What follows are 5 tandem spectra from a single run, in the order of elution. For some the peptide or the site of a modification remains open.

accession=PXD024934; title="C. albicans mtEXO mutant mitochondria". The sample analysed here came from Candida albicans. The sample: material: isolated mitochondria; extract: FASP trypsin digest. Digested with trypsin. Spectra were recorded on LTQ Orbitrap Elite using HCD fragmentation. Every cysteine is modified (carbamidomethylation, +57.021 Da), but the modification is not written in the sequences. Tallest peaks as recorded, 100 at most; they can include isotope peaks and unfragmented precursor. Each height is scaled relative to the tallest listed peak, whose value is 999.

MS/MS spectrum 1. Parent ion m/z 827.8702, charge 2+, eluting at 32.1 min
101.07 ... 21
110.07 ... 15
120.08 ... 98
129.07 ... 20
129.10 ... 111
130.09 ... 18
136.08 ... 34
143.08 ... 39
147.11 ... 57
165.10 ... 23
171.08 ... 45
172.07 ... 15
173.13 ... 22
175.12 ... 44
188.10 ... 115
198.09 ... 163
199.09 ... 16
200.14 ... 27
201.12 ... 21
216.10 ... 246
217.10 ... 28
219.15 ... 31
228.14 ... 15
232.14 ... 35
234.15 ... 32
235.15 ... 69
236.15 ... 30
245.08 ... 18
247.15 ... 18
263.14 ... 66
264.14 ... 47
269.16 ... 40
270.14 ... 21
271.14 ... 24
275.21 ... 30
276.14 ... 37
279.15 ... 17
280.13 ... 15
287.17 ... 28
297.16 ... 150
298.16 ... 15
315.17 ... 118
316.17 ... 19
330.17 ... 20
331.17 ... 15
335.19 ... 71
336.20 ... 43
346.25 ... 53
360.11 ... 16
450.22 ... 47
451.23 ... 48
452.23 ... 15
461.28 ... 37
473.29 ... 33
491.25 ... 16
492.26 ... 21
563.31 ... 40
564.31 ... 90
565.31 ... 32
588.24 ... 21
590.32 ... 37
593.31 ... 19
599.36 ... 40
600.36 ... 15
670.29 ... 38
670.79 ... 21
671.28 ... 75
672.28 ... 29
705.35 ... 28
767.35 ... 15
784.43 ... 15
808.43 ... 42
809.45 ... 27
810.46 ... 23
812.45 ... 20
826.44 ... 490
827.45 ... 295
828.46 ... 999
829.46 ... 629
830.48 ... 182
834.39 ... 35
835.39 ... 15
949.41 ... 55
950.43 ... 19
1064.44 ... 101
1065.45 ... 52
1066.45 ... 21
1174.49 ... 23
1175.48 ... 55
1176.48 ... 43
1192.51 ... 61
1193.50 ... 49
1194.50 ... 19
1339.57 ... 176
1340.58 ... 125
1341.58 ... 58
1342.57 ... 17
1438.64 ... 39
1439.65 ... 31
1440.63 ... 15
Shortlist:
- NTVFQDDEDEDAKK picked at isotope +1 (confidence 0.99)
PTMs: none | From protein: E3 ubiquitin ligase complex SCF subunit (SKP1, Q59WE2) | Residues: 69-82
Identified fragments:
Q immonium	101.07
F immonium	120.08
y1-H2O	129.10
y1-NH3	130.09
y1	147.11
internal TV-CO	173.13
a2	188.10
b2-H2O	198.09
b2-H2O M+1	199.09
internal AK	200.14
internal TV	201.12
b2	216.10
b2 M+1	217.10
internal VF-CO	219.15
internal DE	245.08
internal VF	247.15
y2	275.21
internal FQ	276.14
a3	287.17
b3-H2O	297.16
b3-H2O M+1	298.16
b3	315.17
b3 M+1	316.17
y3	346.25
internal DDE	360.11
y4	461.28
y10-NH3++	588.24
y5	590.32
y11++	670.29
y11++ M+1	670.79
y6	705.35
y7	834.39
y7 M+1	835.39
y8	949.41
y9	1064.44
y9 M+1	1065.45
y9 M+2	1066.45
y10-H2O	1174.49
y10-NH3	1175.48
y10-NH3 M+1	1176.48
y10	1192.51
y10 M+1	1193.50
y10 M+2	1194.50
y11	1339.57
y11 M+1	1340.58
y11 M+2	1341.58
y12	1438.64
y12 M+1	1439.65

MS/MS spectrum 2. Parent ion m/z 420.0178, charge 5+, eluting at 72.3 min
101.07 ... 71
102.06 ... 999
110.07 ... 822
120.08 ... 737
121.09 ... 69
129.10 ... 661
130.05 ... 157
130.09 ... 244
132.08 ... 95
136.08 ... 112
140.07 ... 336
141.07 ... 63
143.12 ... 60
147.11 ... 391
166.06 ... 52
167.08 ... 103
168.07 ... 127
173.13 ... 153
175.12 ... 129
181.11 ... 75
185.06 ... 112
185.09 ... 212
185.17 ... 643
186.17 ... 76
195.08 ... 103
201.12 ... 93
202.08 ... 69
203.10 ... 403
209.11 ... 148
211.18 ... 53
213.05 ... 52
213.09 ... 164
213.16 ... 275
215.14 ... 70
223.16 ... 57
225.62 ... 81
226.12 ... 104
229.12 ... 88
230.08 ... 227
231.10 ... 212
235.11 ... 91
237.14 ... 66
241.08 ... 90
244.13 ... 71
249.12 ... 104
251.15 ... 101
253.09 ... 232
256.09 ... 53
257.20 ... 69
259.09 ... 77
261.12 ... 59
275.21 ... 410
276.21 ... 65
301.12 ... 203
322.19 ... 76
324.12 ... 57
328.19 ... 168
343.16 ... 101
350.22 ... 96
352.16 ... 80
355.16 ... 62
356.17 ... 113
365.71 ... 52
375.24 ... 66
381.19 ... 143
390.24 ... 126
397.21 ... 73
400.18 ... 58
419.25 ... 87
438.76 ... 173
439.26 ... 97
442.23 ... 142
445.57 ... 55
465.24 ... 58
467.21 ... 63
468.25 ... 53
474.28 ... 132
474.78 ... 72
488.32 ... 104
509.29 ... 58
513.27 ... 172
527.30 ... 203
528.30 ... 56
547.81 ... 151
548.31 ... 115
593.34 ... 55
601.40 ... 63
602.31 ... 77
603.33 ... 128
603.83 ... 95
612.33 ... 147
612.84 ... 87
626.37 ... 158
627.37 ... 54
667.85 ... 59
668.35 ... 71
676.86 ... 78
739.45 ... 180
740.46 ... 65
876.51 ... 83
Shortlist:
- VIDNAETEEFAHLVHDKK picked at isotope +1 (confidence 0.99)
PTMs: none | From protein: Long-chain fatty acid-CoA ligase (FAA4, A0A1D8PU56) | Residues: 613-630
Identified fragments:
E immonium	102.06
H immonium	110.07
F immonium	120.08
F immonium M+1	121.09
y1-H2O	129.10
y1-NH3	130.09
y1	147.11
a2	185.17
a2 M+1	186.17
b2	213.16
y2-H2O	257.20
y2	275.21
y2 M+1	276.21
internal DNA	301.12
internal AHL	322.19
b3	328.19
internal IDN	343.16
internal HLV	350.22
internal VHD	352.16
internal FAH	356.17
internal HDK	381.19
y3	390.24
y7++	438.76
y7++ M+1	439.26
b4	442.23
y8++	474.28
y8++ M+1	474.78
y4-H2O	509.29
b5	513.27
y4	527.30
y4 M+1	528.30
y9++	547.81
y9++ M+1	548.31
y10-H2O++	603.33
y10-H2O++ M+1	603.83
y10++	612.33
y10++ M+1	612.84
y5	626.37
y5 M+1	627.37
y11-H2O++	667.85
y11-H2O++ M+1	668.35
y11++	676.86
y6	739.45
y6 M+1	740.46
y7	876.51

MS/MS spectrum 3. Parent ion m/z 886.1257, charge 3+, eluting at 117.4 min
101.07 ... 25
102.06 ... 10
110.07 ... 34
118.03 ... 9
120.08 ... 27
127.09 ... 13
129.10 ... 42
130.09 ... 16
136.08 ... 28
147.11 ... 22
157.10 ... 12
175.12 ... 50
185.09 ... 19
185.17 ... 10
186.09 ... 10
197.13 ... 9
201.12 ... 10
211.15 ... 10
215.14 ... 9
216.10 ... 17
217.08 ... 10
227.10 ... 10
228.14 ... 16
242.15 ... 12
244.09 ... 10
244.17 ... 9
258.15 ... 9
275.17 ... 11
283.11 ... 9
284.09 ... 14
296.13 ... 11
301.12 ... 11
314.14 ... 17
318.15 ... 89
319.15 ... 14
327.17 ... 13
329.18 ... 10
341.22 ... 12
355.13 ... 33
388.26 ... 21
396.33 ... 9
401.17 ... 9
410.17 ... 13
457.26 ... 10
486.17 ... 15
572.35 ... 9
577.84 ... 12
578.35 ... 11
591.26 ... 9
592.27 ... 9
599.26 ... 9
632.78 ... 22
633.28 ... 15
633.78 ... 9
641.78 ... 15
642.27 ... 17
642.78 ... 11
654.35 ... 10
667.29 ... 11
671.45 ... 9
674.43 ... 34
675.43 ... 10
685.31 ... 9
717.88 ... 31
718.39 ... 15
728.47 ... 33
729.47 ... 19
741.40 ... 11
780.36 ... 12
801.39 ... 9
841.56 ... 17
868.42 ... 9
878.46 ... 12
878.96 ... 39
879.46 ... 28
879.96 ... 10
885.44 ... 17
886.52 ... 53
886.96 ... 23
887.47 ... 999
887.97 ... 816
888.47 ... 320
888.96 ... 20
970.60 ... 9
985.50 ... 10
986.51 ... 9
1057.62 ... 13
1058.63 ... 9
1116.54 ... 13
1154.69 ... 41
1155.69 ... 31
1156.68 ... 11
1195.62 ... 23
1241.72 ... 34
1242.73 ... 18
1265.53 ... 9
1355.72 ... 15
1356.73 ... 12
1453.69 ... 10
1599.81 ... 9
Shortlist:
- QGDAMLSSHSGQTISPSEIGGLILQK picked at isotope +2 (confidence 0.98)
PTMs: none | From protein: Hsp70 family ATPase (SSQ1, A0A1D8PRH1) | Residues: 113-138
Identified fragments:
a1	101.07
E immonium	102.06
H immonium	110.07
y1-H2O	129.10
y1-NH3	130.09
y1	147.11
b2	186.09
internal IGG	228.14
internal GDA	244.09
y2-NH3	258.15
y2	275.17
b3-H2O	283.11
b3-NH3	284.09
internal PSE-H2O	296.13
b3	301.12
internal PSE	314.14
internal IGGL	341.22
b4-NH3	355.13
y3	388.26
internal SPSE	401.17
b5-NH3	486.17
y11++	577.84
y11++ M+1	578.35
b12-H2O++	591.26
b13-H2O++	641.78
b13-NH3++	642.27
b13-NH3++ M+1	642.78
y6	671.45
b7-H2O	685.31
y7	728.47
y7 M+1	729.47
y8	841.56
y9	970.60
y10	1057.62
y10 M+1	1058.63
y11	1154.69
y11 M+1	1155.69
y11 M+2	1156.68
y12	1241.72

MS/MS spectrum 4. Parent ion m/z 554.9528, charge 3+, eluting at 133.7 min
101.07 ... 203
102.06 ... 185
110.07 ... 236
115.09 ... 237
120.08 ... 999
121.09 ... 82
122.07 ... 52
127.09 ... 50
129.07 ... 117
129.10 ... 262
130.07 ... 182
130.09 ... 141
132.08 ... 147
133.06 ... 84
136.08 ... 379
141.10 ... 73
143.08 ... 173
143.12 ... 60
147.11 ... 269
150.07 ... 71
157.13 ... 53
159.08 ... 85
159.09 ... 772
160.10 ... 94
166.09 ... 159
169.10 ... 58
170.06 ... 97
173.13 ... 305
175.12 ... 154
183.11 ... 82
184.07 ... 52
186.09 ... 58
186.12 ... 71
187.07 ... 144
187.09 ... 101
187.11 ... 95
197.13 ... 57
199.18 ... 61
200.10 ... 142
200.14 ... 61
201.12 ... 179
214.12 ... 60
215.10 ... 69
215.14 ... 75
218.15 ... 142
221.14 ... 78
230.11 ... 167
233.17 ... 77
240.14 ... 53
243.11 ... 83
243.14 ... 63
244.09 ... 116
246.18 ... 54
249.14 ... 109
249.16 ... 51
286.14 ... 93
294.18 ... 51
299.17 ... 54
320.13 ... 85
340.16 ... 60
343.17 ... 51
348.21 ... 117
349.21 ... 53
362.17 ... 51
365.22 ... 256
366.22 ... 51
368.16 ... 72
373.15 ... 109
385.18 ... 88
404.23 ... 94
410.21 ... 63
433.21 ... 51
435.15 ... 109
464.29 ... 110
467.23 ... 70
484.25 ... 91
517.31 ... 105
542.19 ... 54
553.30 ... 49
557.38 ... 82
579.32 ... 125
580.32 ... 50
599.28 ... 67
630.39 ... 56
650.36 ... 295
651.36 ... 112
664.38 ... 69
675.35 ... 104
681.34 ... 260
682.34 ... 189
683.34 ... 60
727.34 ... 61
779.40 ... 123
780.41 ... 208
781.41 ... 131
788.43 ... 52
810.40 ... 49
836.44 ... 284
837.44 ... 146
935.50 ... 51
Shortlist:
- AAGANVDQVWADVFAK picked at isotope +1 (confidence 0.99)
PTMs: none | From protein: Large ribosomal subunit protein P1B (RPP1B, Q9HFQ6) | Residues: 32-47
Identified fragments:
Q immonium	101.07
a2	115.09
F immonium	120.08
F immonium M+1	121.09
y1-H2O	129.10
y1-NH3	130.09
b2	143.08
y1	147.11
W immonium	159.09
W immonium M+1	160.10
y3++	183.11
b3	200.10
y2-H2O	200.14
y2-NH3	201.12
y2	218.15
internal GAN	243.11
internal ADV	286.14
internal VDQ	343.17
internal DVF	362.17
y3	365.22
y3 M+1	366.22
b5-NH3	368.16
internal WAD	373.15
b5	385.18
y7-NH3++	410.21
internal ADVF	433.21
y4	464.29
b6-NH3	467.23
b6	484.25
y5	579.32
y5 M+1	580.32
b7	599.28
y6	650.36
y6 M+1	651.36
b8	727.34
y7	836.44
y7 M+1	837.44
y8	935.50

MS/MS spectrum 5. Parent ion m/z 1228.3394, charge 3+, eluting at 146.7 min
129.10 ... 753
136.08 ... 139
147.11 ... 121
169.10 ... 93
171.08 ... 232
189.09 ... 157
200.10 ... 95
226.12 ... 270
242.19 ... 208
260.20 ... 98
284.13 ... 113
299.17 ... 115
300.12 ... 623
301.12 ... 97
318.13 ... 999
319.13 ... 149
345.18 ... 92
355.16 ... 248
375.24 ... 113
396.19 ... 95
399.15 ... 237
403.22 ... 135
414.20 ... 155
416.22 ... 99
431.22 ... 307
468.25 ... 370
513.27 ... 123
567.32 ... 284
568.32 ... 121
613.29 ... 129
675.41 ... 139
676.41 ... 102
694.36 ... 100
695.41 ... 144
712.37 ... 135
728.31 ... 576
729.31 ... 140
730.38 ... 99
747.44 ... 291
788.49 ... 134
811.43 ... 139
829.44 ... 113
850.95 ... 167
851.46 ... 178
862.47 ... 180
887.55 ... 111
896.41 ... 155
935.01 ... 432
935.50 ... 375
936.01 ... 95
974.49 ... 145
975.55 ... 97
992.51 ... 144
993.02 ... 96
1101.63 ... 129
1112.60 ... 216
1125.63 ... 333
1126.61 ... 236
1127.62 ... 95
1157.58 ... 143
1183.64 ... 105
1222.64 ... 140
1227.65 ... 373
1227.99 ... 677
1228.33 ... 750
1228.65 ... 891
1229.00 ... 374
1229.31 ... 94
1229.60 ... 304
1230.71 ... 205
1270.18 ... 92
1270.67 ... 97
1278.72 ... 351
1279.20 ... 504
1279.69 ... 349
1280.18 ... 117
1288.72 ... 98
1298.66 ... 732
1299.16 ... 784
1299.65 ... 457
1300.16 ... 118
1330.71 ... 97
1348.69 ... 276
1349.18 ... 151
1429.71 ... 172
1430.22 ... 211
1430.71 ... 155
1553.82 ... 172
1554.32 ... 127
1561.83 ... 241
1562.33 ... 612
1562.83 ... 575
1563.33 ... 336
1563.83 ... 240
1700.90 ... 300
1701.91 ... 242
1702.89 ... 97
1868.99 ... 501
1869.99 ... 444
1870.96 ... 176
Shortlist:
- STEIKPQELVPSTASQNLLN[Deamidated]DKWDVVLSNTLIK picked at isotope +1 (confidence 0.75)
- STEIKPQELVPSTASQN[Deamidated]LLNDKWDVVLSNTLIK picked at isotope +1 (confidence 0.10)
From protein: MICOS complex subunit MIC10 (CAALFM_C404970CA, A0A1D8PM81) | Residues: 2-34
Identified fragments (best match):
y1-H2O	129.10
y1	147.11
b2-H2O	171.08
b2	189.09
y2-H2O	242.19
y2	260.20
b3-H2O	300.12
b3-H2O M+1	301.12
b3	318.13
b3 M+1	319.13
internal PQE	355.16
a4	403.22
internal LSNT	416.22
b4	431.22
internal PQEL	468.25
internal PQELV	567.32
internal PQELV M+1	568.32
y6	675.41
y6 M+1	676.41
y7	788.49
y8	887.55
y10	1101.63
b10	1125.63
b11	1222.64
precursor+++	1227.99
precursor+++ M+1	1228.33
precursor+++ M+2	1228.65
y23-H2O++	1270.18
y23-H2O++ M+1	1270.67
y23++	1279.20
y23++ M+1	1279.69
y23++ M+2	1280.18
b24++	1348.69
b24++ M+1	1349.18
y28-NH3++	1553.82
y28-NH3++ M+1	1554.32
y28++	1562.33
y28++ M+1	1562.83
y28++ M+2	1563.33
y28++ M+3	1563.83
b31-H2O++	1702.89